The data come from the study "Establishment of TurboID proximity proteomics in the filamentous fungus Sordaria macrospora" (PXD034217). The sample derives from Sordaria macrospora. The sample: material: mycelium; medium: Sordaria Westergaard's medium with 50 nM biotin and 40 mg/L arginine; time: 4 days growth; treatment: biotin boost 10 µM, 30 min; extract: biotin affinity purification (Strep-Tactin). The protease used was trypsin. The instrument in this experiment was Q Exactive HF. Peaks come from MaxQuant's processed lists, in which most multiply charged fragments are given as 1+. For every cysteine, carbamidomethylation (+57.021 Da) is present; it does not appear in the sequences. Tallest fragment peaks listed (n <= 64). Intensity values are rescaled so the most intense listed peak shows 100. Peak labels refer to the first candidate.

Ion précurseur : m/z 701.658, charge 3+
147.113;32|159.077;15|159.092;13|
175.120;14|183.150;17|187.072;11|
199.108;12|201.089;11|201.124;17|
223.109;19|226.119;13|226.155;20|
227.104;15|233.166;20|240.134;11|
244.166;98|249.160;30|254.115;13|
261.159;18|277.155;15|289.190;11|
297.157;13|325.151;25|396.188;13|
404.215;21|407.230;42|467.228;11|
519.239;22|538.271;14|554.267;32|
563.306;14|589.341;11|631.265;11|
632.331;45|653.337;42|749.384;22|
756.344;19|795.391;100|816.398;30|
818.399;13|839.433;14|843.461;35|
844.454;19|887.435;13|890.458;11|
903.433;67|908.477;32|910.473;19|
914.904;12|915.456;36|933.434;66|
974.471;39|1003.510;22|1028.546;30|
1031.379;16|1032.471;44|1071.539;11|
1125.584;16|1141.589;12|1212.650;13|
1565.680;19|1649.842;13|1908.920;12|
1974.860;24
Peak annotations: 147.113 [y1], 226.155 [y2-H2O], 244.166 [y2], 407.230 [y3], 538.271 [y4], 749.384 [b7], 887.435 [y7], 1974.860 [y17]
Rank 1: KFGSVTECDVASYVMYPK plus a sodium ion in place of a proton (+21.982 Da), site not determined
Assignment confidence: possible, 40%
Runners-up: anything else, possible, 60%
Precursor neutral mass: 2101.952 Da